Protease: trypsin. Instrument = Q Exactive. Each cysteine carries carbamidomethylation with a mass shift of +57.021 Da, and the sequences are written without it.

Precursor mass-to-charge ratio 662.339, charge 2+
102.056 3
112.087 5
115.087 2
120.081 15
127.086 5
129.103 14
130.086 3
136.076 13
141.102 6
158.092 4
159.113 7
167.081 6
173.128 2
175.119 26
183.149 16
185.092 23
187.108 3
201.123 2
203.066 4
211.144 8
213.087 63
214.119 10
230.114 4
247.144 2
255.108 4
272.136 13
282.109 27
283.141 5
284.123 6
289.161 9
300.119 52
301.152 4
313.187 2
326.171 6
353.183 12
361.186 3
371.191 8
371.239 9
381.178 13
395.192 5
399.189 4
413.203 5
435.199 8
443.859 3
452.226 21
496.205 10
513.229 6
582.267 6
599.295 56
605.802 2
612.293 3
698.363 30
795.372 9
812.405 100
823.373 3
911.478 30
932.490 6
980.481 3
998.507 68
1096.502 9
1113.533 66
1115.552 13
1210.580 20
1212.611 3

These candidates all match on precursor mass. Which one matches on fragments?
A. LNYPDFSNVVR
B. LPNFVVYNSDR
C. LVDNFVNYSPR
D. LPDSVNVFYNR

LPDSVNVFYNR (D). Matching the b and y ions to the spectrum gives 3 for A, 5 for B, 3 for C and 14 for D.

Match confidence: 0.99
Annotated peaks:
112.087 imm R-NH3
120.081 imm F
136.076 imm Y
158.092 y1-NH3
159.113 int. SV-CO
175.119 y1
183.149 a2
185.092 int. PD-CO
187.108 int. SV
203.066 int. DS
211.144 b2
213.087 int. PD
214.119 int. VN
247.144 int. VF
272.136 y2-NH3
282.109 int. PDS-H2O
283.141 int. SVN-H2O
289.161 y2
300.119 int. PDS
301.152 int. SVN
313.187 int. VNV
326.171 b3
361.186 int. NVF
395.192 b4-H2O
399.189 int. PDSV
413.203 b4
435.199 y3-NH3
452.226 y3
513.229 int. PDSVN
582.267 y4-NH3
599.295 y4
605.802 y10++
698.363 y5
795.372 y6-NH3
812.405 y6
911.478 y7
998.507 y8
1096.502 y9-NH3
1113.533 y9
1210.580 y10